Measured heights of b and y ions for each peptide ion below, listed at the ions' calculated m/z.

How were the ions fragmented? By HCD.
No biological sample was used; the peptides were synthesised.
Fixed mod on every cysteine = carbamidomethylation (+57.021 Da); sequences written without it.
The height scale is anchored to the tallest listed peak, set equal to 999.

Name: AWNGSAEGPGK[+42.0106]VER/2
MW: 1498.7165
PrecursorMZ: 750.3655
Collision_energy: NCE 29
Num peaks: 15
175.119 140 y1
258.124 430 b2
304.162 110 y2
372.167 90 b3
403.230 140 y3
429.188 70 b4
630.357 30 y5
714.847 30 y13 2+
727.410 400 y6
784.431 999 y7
913.474 579 y8
984.511 519 y9
1071.543 260 y10
1128.564 569 y11
1242.607 589 y12

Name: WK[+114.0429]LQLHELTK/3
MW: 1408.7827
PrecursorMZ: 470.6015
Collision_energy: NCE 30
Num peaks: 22
147.113 330 y1
248.160 190 y2
314.177 150 y5 2+
335.687 40 b4 2+
361.245 130 y3
392.229 30 b5 2+
429.224 110 b2
434.748 100 y7 2+
460.759 100 b6 2+
490.287 320 y4
491.290 999 y8 2+
525.280 360 b7 2+
542.309 70 b3
581.822 130 b8 2+
612.359 470 y9 2+
627.346 500 y5
632.346 130 b9 2+
670.367 120 b4
740.430 350 y6
783.451 90 b5
868.489 180 y7
981.573 100 y8

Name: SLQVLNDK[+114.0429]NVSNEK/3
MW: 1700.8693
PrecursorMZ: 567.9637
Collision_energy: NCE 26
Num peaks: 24
147.113 70 y1
201.123 559 b2
276.155 70 y2
329.182 330 b3
390.198 110 y3
428.250 150 b4
466.743 120 y7 2+
477.230 609 y4
524.257 150 y8 2+
541.334 50 b5
576.299 260 y5
581.278 480 y9 2+
613.330 20 b10 2+
637.820 779 y10 2+
687.355 949 y11 2+
690.342 460 y6
751.384 999 y12 2+
770.404 20 b7
778.389 30 b13 2+
807.926 10 y13 2+
932.480 100 y7
1047.506 120 y8
1161.549 180 y9
1274.634 100 y10

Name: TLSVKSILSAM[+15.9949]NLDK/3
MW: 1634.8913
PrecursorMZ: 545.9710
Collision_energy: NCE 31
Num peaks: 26
147.113 180 y1
215.139 529 b2
262.140 120 y2
302.171 30 b3
354.173 50 y6 2+
375.224 70 y3
397.689 120 y7 2+
401.239 40 b4
454.231 50 y8 2+
489.267 180 y4
529.334 50 b5
616.366 80 b6
618.337 390 y11 2+
636.302 220 y5
667.871 80 y12 2+
707.339 310 y6
711.387 889 y13 2+
729.451 270 b7
767.929 100 y14 2+
794.371 999 y7
842.535 50 b8
907.455 390 y8
1000.604 30 b10
1020.539 100 y9
1107.571 260 y10
1235.666 50 y11

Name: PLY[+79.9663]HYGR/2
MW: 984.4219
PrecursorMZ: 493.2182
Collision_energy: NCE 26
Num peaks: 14
175.119 110 y1
211.144 310 b2
232.140 170 y2
266.635 20 y4 2+
388.150 310 y5 2+
395.204 250 y3
444.692 629 y6 2+
454.174 220 b3
532.263 340 y4
591.233 100 b4
754.296 70 b5
775.292 999 y5
811.317 60 b6
888.376 460 y6

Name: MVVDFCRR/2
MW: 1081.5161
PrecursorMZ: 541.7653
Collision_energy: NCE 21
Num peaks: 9
175.119 120 y1
231.116 190 b2
319.663 999 y4 2+
377.177 80 y5 2+
426.711 90 y6 2+
445.212 90 b4
638.319 100 y4
852.414 40 y6
908.412 70 b7

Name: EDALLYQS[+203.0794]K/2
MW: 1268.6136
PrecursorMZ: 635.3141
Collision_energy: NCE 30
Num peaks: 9
147.113 80 y1
245.077 420 b2
316.114 999 b3
429.198 929 b4
542.282 889 b5
705.345 509 b6
728.346 100 y4
833.404 260 b7
841.430 70 y5

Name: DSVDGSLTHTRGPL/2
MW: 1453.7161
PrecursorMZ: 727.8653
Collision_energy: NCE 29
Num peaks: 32
203.066 330 b2
229.155 150 y2
286.176 140 y3
302.135 110 b3
391.219 70 y7 2+
417.162 150 b4
442.277 260 y4
447.761 90 y8 2+
474.183 50 b5
491.277 110 y9 2+
519.788 999 y10 2+
543.325 569 y5
561.215 100 b6
577.302 629 y11 2+
585.281 160 b11 2+
613.792 110 b12 2+
626.836 470 y12 2+
662.318 110 b13 2+
670.352 500 y13 2+
674.299 60 b7
680.384 829 y6
775.347 70 b8
781.432 969 y7
894.516 390 y8
912.406 100 b9
981.548 200 y9
1013.453 60 b10
1038.569 500 y10
1153.596 719 y11
1169.555 80 b11
1226.576 40 b12
1252.664 40 y12

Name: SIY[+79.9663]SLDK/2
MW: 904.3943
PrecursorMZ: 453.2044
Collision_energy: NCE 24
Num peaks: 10
147.113 40 y1
201.123 180 b2
262.140 40 y2
375.224 20 y3
409.688 100 y6 2+
444.153 30 b3
462.256 60 y4
531.185 10 b4
705.286 999 y5
818.370 30 y6

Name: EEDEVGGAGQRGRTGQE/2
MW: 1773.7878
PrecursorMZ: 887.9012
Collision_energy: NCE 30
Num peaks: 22
259.092 30 b2
374.119 30 b3
434.188 20 y4
494.750 10 y9 2+
503.162 80 b4
530.268 10 y10 2+
558.779 40 y11 2+
587.290 50 y12 2+
590.289 20 y5
602.230 10 b5
636.824 300 y13 2+
647.311 100 y6
671.311 90 b13 2+
701.345 999 y14 2+
721.835 20 b14 2+
750.345 70 b15 2+
758.859 300 y15 2+
803.412 10 y7
814.375 200 b16 2+
823.380 589 y16 2+
1128.492 40 b11
1173.572 10 y12

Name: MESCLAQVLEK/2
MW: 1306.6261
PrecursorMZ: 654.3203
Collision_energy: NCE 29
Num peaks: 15
147.113 130 y1
261.090 549 b2
276.155 110 y2
348.122 130 b3
389.239 170 y3
480.763 30 y8 2+
488.308 120 y4
524.279 40 y9 2+
616.366 190 y5
687.404 569 y6
800.488 360 y7
919.401 30 b8
960.518 230 y8
1047.550 999 y9
1176.593 230 y10